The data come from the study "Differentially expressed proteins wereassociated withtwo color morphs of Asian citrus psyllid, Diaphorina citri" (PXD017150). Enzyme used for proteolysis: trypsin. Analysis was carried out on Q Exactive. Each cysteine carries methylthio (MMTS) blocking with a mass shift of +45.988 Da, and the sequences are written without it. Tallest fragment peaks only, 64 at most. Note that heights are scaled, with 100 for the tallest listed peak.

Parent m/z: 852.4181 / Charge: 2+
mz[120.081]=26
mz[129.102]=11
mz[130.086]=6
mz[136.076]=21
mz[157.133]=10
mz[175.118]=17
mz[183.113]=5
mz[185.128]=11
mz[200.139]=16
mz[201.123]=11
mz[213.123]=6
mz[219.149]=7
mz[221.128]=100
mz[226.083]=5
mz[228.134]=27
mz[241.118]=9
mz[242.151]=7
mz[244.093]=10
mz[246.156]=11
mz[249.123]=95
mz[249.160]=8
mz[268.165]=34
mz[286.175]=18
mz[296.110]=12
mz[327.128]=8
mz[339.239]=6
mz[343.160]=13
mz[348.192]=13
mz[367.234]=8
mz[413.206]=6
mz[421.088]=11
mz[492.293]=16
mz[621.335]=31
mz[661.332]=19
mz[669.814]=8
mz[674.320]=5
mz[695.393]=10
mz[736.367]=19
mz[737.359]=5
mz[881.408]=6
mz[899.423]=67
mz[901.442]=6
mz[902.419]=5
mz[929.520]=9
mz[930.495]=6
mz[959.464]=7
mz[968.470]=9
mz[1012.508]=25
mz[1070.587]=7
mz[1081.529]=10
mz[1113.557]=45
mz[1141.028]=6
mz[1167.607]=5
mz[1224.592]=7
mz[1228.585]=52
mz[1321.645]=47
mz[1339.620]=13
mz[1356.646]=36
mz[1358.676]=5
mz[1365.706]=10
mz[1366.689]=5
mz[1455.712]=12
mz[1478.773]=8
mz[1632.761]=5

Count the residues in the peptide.
14 amino acid residues.

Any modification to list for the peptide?
No, none.

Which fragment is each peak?
mz,ion
120.08,immonium F
136.08,immonium Y
175.12,y1+
200.14,internal VQ-CO
221.13,a2+
228.13,internal VQ
244.09,internal QD
246.16,y2+
249.12,b2+
343.16,internal VQD
348.19,b3+
492.29,y4+
621.34,y5+
669.81,y11-H2O++
674.32,b6-H2O+
736.37,y6+
881.41,y7-H2O+
899.42,y7+
968.47,b8+
1012.51,y8+
1113.56,y9+
1228.59,y10+
1339.62,y11-NH3+
1356.65,y11+
1455.71,y12+

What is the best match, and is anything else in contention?
TFVQDTIYDEFVAR 99%

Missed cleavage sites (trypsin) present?
None present.

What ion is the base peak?
m/z 221.128 represents a2+, namely the first 2 residues (TF), charge 1+, minus CO.

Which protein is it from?
Aldehyde dehydrogenase, mitochondrial (LOC103513271, A0A1S4EGB1), residues 324 to 337.

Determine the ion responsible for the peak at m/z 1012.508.
For m/z 1012.508, the assignment is y8+: the last 8 residues (IYDEFVAR), charge 1+.